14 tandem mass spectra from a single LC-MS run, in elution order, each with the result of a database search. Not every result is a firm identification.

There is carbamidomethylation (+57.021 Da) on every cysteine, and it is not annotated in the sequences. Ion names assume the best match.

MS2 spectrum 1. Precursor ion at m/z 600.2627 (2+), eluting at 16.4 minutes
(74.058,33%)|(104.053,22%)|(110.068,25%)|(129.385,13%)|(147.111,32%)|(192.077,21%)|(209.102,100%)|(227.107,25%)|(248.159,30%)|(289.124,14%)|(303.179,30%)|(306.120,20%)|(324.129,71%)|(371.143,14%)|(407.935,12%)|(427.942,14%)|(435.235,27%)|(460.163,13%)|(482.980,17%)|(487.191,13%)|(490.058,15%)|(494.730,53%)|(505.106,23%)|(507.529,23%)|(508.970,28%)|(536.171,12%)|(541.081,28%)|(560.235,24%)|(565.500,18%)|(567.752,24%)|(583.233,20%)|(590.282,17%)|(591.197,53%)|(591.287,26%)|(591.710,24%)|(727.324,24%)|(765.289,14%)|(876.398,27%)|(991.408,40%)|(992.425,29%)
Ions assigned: 209.102 = b2+ | 324.129 = b3+ | 991.408 = y8+ | 147.111 = y1+ | 248.159 = y2+ | 876.398 = y7+ | 104.053 = immonium M | 306.120 = b3-H2O+ | 487.191 = b4+
Match: AHDYYNGMTK [99%]
Molecular formula: C52H74N14O17S
Calculated monoisotopic mass: 1198.5077 Da
Mass error: +2.6 ppm
Bond coverage: 5 of 9

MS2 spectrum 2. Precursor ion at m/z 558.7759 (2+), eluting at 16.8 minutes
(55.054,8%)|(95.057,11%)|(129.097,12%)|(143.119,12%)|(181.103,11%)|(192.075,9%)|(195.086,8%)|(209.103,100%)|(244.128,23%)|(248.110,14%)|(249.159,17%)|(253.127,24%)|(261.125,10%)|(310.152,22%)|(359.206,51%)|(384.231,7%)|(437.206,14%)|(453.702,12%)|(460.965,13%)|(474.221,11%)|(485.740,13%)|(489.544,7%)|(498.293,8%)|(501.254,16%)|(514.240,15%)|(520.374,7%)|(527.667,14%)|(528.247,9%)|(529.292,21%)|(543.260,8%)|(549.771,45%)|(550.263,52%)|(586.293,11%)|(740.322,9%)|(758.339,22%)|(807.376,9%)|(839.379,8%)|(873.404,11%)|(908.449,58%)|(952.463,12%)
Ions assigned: 209.103 = b2+ | 908.449 = y8+ | 550.263 = precursor-NH3++ | 359.206 = y3+ | 549.771 = precursor-H2O++ | 758.339 = b7+ | 310.152 = b3+ | 586.293 = b5+ | 740.322 = b7-H2O+
Match: AHTYLGDPSR [90%]
Molecular formula: C48H73N15O16
Calculated monoisotopic mass: 1115.5360 Da
Mass error: +1.1 ppm
Bond coverage: 4 of 9
Protein: Acetolactate synthase (L484_001099, W9R5V6)

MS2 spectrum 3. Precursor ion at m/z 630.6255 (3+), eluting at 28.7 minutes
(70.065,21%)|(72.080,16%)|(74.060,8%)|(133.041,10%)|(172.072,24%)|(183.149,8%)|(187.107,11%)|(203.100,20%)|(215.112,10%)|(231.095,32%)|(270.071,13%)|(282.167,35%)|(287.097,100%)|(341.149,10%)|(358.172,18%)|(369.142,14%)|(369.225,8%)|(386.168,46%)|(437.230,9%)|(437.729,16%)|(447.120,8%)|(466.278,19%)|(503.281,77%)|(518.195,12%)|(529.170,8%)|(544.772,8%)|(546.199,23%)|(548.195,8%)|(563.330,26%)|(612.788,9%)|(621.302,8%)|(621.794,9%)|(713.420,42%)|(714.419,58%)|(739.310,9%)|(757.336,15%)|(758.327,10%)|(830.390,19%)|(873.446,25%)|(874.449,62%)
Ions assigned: 282.167 = y5++ | 231.095 = b2+ | 563.330 = y5+ | 70.065 = immonium P | 203.100 = a2+ | 830.390 = y14++ | 466.278 = y4+ | 369.225 = y3+ | 74.060 = a1+
Match: TEYERPSYGDEPPPPR [90%]
Molecular formula: C83H120N22O29
Calculated monoisotopic mass: 1888.8592 Da
Mass error: -2.4 ppm
Bond coverage: 4 of 15
Protein: Pro-resilin (L484_013569, W9QPR4)
Likely interfering peptide: GNDVCPIPGTTK (2+, m/z 629.81): 172.072 = b2+ | 287.097 = b3+ | 386.168 = b4+ | 503.281 = y5+ | 546.199 = b5+ | 713.420 = y7+ | 873.446 = y8+

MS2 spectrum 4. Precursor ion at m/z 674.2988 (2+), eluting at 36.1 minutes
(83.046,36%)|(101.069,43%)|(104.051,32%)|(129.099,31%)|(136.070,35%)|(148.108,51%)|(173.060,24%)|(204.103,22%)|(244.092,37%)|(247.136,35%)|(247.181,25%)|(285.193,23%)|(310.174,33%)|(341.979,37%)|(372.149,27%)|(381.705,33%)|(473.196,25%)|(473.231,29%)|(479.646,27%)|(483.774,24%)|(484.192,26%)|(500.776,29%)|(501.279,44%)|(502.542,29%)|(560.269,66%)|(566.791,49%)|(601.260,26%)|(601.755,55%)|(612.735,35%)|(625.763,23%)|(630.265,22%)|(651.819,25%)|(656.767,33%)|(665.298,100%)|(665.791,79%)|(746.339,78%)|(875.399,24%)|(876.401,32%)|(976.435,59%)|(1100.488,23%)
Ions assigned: 746.339 = y5+ | 560.269 = y4+ | 976.435 = y7+ | 601.755 = y9-NH3++ | 101.069 = a2+ | 244.092 = b3+ | 310.174 = y2+ | 372.149 = b4+ | 601.260 = y9-H2O++ | 473.196 = b5+ | 630.265 = y10-NH3++
Match: AGDQTEWSYYK [99%]
Molecular formula: C61H82N14O21
Calculated monoisotopic mass: 1346.5779 Da
Mass error: +3.8 ppm
Bond coverage: 6 of 10
Protein: GRAM domain-containing protein (L484_019831, W9RTP8)

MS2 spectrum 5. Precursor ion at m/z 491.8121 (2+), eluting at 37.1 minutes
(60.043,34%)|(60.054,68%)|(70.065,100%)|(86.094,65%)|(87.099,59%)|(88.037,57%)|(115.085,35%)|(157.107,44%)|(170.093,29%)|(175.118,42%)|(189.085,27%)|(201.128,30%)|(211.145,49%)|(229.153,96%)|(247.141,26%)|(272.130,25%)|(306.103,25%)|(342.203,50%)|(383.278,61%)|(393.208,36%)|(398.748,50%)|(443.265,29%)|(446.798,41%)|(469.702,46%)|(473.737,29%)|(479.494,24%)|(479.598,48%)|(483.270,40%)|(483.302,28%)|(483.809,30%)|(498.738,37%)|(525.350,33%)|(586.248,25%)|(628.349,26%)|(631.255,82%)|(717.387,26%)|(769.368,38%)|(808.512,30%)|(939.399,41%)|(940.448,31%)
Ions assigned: 70.065 = immonium P | 86.094 = immonium L/I | 383.278 = b3+ | 157.107 = y1-H2O+ | 175.118 = y1+ | 808.512 = b7+ | 483.809 = precursor-NH3++ isotope | 483.302 = precursor-NH3++
Match: RLIPTLNR [80%]

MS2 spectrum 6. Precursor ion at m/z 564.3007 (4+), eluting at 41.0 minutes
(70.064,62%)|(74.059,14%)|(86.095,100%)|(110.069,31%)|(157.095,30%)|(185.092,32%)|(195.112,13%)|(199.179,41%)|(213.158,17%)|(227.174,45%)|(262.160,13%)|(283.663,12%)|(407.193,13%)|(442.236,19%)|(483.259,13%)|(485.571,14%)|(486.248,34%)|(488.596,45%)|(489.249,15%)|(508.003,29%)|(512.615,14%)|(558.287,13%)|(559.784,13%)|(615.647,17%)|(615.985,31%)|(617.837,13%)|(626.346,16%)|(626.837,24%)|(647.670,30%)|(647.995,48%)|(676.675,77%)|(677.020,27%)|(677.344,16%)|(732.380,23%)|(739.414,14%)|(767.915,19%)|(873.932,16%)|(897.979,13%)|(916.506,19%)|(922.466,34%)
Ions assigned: 86.095 = immonium L/I | 676.675 = y19+++ | 70.064 = immonium P | 227.174 = b2+ | 488.596 = y13+++ | 199.179 = a2+ | 922.466 = y17++ | 185.092 = internal-SP | 110.069 = immonium H | 647.670 = y18+++ | 157.095 = internal-SP-CO | 732.380 = y13++ | 767.915 = y14++ | 442.236 = y4+ | 873.932 = y16++ | 626.346 = y11++ | 74.059 = y1++ | 617.837 = y11-NH3++ | 407.193 = internal-PPPD | 897.979 = b17-H2O++ | 195.112 = internal-PP
Match: ILSPPPDAPDQRPTVEVTGHK [90%]
Molecular formula: C99H160N28O32
Calculated monoisotopic mass: 2253.1753 Da
Mass error: -0.7 ppm
Bond coverage: 9 of 20
Protein: Exosome complex component CSL4 (L484_024473, W9RT30)

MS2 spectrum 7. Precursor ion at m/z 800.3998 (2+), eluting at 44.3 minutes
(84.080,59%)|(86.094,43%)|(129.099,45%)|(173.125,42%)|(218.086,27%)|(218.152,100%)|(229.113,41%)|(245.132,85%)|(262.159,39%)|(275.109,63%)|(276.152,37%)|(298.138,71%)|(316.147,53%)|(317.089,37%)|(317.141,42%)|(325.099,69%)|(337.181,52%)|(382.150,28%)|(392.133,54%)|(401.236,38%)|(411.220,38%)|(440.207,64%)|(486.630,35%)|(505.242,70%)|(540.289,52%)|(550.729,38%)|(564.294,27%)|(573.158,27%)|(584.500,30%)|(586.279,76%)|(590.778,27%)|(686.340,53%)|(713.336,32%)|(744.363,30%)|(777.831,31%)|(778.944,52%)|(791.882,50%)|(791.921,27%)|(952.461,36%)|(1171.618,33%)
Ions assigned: 586.279 = y10++ | 298.138 = b3-H2O+ | 84.080 = immonium K-NH3 | 686.340 = y12++ | 316.147 = b3+ | 791.882 = precursor-NH3++ | 86.094 = immonium L/I | 411.220 = b4-H2O+ | 276.152 = y2+
Match: LDSIYGSFEKPSEK [90%]
Molecular formula: C72H110N16O25
Calculated monoisotopic mass: 1598.7828 Da
Mass error: +1.4 ppm
Bond coverage: 4 of 13
Protein: 60S ribosomal protein L4 (L484_003849, W9S2S7)

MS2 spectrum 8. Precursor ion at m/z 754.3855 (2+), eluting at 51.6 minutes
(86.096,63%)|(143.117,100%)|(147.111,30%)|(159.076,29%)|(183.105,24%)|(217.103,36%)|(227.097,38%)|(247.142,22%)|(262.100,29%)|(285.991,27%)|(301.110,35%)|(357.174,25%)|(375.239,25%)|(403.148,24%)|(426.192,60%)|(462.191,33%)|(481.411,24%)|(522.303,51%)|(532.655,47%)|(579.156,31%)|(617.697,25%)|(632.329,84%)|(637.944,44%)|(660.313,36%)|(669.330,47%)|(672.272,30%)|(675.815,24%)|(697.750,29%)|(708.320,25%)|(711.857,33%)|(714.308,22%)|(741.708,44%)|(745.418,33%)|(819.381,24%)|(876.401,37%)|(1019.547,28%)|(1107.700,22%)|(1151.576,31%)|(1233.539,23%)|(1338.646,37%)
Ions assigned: 143.117 = a2+ | 86.096 = immonium L/I | 669.330 = y11++ | 1151.576 = y9+ | 147.111 = y1+ | 1019.547 = y8-NH3+ | 357.174 = b4+
Match: GIDADNLEELYKK [90%]
Molecular formula: C66H106N16O24
Calculated monoisotopic mass: 1506.7566 Da
Mass error: -0.1 ppm
Bond coverage: 3 of 12
Protein: 60S ribosomal protein L5 (L484_020380, W9RF78)

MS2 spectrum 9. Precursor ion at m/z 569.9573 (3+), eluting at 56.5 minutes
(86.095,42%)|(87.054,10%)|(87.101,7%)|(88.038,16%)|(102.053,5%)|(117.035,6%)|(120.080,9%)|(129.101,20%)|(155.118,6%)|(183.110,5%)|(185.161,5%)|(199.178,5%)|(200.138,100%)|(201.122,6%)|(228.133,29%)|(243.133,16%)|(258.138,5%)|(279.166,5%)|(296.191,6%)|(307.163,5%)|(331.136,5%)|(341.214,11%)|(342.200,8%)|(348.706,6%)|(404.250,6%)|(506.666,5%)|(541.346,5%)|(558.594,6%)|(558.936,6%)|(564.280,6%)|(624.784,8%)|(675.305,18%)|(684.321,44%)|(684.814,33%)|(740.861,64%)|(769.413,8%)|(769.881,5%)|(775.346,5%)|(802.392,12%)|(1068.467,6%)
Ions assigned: 200.138 = a2+ | 740.861 = y12++ | 684.321 = y11++ | 86.095 = immonium L/I | 228.133 = b2+ | 129.101 = y1-H2O+ | 675.305 = y11-H2O++ | 88.038 = immonium D | 243.133 = internal-IE | 341.214 = b3+ | 87.054 = a1+ | 769.413 = b7+ | 342.200 = internal-IEV | 404.250 = y3+ | 1068.467 = y8+ | 564.280 = precursor-NH3+++
Match: NLIEVAEQDYEKEK [90%]
Molecular formula: C74H118N18O28
Calculated monoisotopic mass: 1706.8363 Da
Mass error: +8.1 ppm
Bond coverage: 5 of 13
Protein: Chaperonin 60 subunit beta 2 (L484_005071, W9RVQ7)

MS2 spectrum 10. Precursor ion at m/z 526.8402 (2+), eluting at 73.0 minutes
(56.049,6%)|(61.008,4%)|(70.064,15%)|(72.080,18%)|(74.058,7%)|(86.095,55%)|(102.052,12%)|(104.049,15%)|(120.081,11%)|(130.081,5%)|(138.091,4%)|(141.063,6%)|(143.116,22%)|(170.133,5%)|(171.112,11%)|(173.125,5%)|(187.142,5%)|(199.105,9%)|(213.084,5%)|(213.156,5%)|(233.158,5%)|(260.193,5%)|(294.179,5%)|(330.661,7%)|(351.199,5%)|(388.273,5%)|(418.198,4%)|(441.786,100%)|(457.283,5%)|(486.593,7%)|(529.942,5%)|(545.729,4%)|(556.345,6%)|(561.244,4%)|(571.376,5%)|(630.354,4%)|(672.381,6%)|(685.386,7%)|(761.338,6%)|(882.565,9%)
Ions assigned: 441.786 = y8++ | 86.095 = immonium L/I | 143.116 = a2+ | 70.064 = immonium P | 171.112 = b2+ | 882.565 = y8+ | 199.105 = internal-PT | 351.199 = b4-H2O+ | 260.193 = y2+ | 571.376 = y5+
Match: GLPTIPTILK [80%]

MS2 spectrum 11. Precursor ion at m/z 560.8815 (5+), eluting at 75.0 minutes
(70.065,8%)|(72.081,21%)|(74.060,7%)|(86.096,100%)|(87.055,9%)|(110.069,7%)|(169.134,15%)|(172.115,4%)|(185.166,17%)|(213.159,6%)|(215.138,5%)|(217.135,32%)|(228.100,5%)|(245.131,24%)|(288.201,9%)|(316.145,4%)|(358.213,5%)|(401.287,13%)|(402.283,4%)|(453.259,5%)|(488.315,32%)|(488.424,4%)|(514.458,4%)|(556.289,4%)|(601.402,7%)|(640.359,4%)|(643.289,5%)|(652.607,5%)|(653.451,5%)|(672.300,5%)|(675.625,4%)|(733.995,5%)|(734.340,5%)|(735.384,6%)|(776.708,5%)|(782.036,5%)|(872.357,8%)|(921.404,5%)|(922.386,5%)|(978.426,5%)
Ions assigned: 86.096 = immonium L/I | 488.315 = y4+ | 217.135 = a2+ | 245.131 = b2+ | 72.081 = immonium V | 185.166 = internal-IV-CO | 401.287 = y3+ | 288.201 = y2+ | 87.055 = immonium N | 70.065 = immonium P | 74.060 = immonium T | 110.069 = immonium H | 601.402 = y5+ | 213.159 = internal-IV | 921.404 = b16-H2O++ | 733.995 = b19+++ | 358.213 = b3+ | 782.036 = y20+++
Match: LMIVSDLDHTMVDHHDPENLSLLR [90%]
Molecular formula: C120H194N34O39S2
Calculated monoisotopic mass: 2799.3684 Da
Mass error: +1.0 ppm
Bond coverage: 7 of 23
Protein: sucrose-phosphate phosphatase (L484_006443, W9SD97)

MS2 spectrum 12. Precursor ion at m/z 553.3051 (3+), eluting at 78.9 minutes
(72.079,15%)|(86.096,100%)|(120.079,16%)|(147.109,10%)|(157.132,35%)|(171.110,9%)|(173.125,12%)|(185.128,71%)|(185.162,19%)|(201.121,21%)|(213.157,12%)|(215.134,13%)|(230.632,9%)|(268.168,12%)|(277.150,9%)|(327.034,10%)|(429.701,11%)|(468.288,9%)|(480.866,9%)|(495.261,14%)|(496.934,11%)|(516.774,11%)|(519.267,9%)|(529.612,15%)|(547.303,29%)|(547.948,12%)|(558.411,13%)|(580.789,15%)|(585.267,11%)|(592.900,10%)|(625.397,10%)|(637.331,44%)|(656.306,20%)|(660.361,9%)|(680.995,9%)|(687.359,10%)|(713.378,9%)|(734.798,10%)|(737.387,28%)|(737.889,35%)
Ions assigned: 86.096 = immonium L/I | 185.128 = b2+ | 637.331 = y11++ | 737.889 = y13++ isotope | 157.132 = a2+ | 547.303 = precursor-H2O+++ | 737.387 = y13++ | 201.121 = internal-TV | 656.306 = y6+ | 72.079 = immonium V | 580.789 = y10++ | 213.157 = internal-VI | 268.168 = b3-H2O+ | 585.267 = y5+ | 171.110 = internal-VA
Match: ALTVIEYLVAHGSER [90%]
Molecular formula: C74H120N20O23
Calculated monoisotopic mass: 1656.8835 Da
Mass error: +6.0 ppm
Bond coverage: 5 of 14
Protein: ENTH domain-containing protein (L484_019545, W9RS28)

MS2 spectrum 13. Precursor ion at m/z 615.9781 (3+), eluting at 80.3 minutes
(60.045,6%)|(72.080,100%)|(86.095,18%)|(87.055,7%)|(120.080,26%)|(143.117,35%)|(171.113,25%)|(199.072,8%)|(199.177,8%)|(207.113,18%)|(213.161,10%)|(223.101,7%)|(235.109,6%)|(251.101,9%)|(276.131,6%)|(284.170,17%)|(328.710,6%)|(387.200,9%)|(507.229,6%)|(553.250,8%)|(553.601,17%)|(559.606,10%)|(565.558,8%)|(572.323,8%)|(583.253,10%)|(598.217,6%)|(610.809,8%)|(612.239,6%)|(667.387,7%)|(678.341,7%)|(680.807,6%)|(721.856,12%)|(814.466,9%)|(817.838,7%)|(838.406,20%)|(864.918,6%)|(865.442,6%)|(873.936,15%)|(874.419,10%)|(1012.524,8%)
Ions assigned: 72.080 = immonium V | 143.117 = a2+ | 120.080 = immonium F | 171.113 = b2+ | 838.406 = y14++ | 207.113 = internal-SF-CO | 86.095 = immonium L/I | 284.170 = y2+ | 873.936 = y15++ | 213.161 = internal-VL | 251.101 = internal-SY | 814.466 = y7+ | 387.200 = b4-H2O+ | 87.055 = immonium N | 667.387 = y6+ | 864.918 = y15-H2O++ | 60.045 = immonium S | 235.109 = internal-SF
Match: VASFSYYDVFGNVLHK [90%]
Molecular formula: C88H124N20O24
Calculated monoisotopic mass: 1844.9097 Da
Mass error: +1.5 ppm
Bond coverage: 5 of 15
Protein: Purple acid phosphatase (L484_019286, W9SG88)

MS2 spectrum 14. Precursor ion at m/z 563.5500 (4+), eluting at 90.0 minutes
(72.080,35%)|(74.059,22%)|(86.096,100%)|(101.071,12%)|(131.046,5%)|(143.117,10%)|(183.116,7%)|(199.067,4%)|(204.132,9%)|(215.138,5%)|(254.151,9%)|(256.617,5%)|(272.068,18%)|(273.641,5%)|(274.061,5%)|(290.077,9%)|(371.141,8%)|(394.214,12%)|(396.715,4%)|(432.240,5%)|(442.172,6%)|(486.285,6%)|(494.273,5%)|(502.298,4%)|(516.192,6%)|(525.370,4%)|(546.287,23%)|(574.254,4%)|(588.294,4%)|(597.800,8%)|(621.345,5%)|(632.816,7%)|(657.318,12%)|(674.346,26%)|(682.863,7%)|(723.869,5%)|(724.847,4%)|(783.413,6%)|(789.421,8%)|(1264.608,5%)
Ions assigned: 86.096 = immonium L/I | 72.080 = immonium V | 674.346 = y6+ | 546.287 = y5+ | 74.059 = y1++ | 272.068 = b2-H2O+ | 394.214 = y7++ | 101.071 = immonium Q | 657.318 = y6-NH3+ | 290.077 = b2+ | 204.132 = y2+ | 371.141 = b3-H2O+ | 789.421 = b15++ | 632.816 = b12++ | 783.413 = y15++ | 442.172 = b4-H2O+ | 215.138 = internal-TL | 723.869 = b14-H2O++ | 494.273 = y9++ | 432.240 = y4+ | 1264.608 = b12+ | 273.641 = y5++ | 588.294 = b11-H2O++
Match: ECVALLLEHGAAVTLQNLDGK [90%]
Molecular formula: C97H163N27O32S
Calculated monoisotopic mass: 2250.1678 Da
Mass error: +1.4 ppm
Bond coverage: 9 of 20
Protein: Ankyrin repeat domain-containing protein 2 (L484_013768, W9QLS3)

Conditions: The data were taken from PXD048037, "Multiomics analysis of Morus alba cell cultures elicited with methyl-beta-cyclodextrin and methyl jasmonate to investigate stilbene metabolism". Sample source (organism): Morus alba. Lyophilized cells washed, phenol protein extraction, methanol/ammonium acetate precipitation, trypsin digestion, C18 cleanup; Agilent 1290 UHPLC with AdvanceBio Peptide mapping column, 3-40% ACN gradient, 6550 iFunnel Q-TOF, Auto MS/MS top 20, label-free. Recorded for this sample: material: suspension culture cells; extract: total protein, phenol extraction, tryptic digest. The enzyme used for digestion was trypsin. Setup: 6550 iFunnel Q-TOF LC/MS, CID.